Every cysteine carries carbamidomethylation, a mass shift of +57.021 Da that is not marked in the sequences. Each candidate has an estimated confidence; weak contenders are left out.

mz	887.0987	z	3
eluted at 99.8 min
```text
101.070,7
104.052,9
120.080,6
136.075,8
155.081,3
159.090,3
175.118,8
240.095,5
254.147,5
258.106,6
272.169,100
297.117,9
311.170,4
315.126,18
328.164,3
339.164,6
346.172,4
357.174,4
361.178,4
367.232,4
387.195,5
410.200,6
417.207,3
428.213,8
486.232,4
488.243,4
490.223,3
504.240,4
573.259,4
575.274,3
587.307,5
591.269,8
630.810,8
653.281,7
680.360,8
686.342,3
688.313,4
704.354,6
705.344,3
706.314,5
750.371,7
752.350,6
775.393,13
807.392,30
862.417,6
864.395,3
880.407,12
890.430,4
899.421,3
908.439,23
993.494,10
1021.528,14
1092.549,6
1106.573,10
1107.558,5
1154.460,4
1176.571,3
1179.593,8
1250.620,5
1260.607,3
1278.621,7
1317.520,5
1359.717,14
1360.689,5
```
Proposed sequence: EGQIYLASPFTAMASALTGYVTDPR
Probability correct: 90%
Modified residues: none
Elemental formula: C119H183N29O38S
Theoretical neutral mass: 2658.3000 Da
Matched intensity: 67%
Bonds covered: 19 of 24
Taxon: Marchantia polymorpha
Precursor neutral mass: 2658.274 Da
Identified fragments:
mz,ion
175.12,y(1) +R
272.17,y(2) +P
387.20,y(3) +D
488.24,y(4) +T
587.31,y(5) +V
750.37,y(6) +Y
807.39,y(7) +G
908.44,y(8) +T
1021.53,y(9) +L
1092.55,y(10) +A
1179.59,y(11) +S
1250.62,y(12) +A
315.13,b(3) +EGQ
428.21,b(4) +I
591.27,b(5) +Y
704.35,b(6) +L
775.39,b(7) +A
862.42,b(8) +S
1278.62,b(12)
890.43,y(8)-H2O
297.12,b(3)-H2O
410.20,b(4)-H2O
573.26,b(5)-H2O
686.34,b(6)-H2O
1260.61,b(12)-H2O
328.16,internal-PFT-H2O
346.17,internal-PFT
417.21,internal-PFTA
101.07,immonium Q
104.05,immonium M
120.08,immonium F
136.08,immonium Y

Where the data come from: This one is from Marchantia polymorpha. Recorded for this sample: run type: fraction series; material: thallus with rhizoids; pooled conditions: Tak-1, Tak-2, Mpfer-1, Mpmri-1; extract: strong cation exchange fractionation; fraction: SCX fraction 7. The digestion used trypsin. Instrument and fragmentation method: Q Exactive Plus, HCD.